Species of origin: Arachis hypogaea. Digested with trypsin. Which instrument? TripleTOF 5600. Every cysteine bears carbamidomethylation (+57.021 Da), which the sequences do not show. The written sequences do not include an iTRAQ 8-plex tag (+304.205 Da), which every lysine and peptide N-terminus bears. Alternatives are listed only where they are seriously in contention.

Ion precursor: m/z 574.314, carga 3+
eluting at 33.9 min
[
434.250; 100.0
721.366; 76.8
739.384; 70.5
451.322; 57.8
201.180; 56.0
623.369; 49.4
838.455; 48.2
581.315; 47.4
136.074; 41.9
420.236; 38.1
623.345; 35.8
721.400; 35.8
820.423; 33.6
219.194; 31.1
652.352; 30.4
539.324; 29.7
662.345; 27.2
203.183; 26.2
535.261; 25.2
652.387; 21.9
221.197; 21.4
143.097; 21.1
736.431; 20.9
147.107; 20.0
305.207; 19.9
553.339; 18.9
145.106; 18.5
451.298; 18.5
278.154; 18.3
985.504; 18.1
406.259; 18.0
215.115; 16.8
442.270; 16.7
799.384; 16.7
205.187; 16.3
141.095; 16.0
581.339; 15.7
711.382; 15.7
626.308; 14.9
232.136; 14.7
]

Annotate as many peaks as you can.
451.322 [y1]; 623.369 [y3]; 736.431 [y4]; 442.270 [y5²⁺]; 434.250 [b1]; 581.315 [b2]; 652.352 [b3]; 739.384 [b4]; 838.455 [b5]; 985.504 [b6]; 721.366 [b4-H2O]; 406.259 [a1]; 553.339 [a2]

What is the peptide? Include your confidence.
EFASVFLGDK
Certainty: 99%

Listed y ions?
y1, y3, y4 and y5.

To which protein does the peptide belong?
Ribonuclease (Ahy_B03g063846, A0A444ZY78), residues 91 to 100 (not unique: other genes encoding it, 1).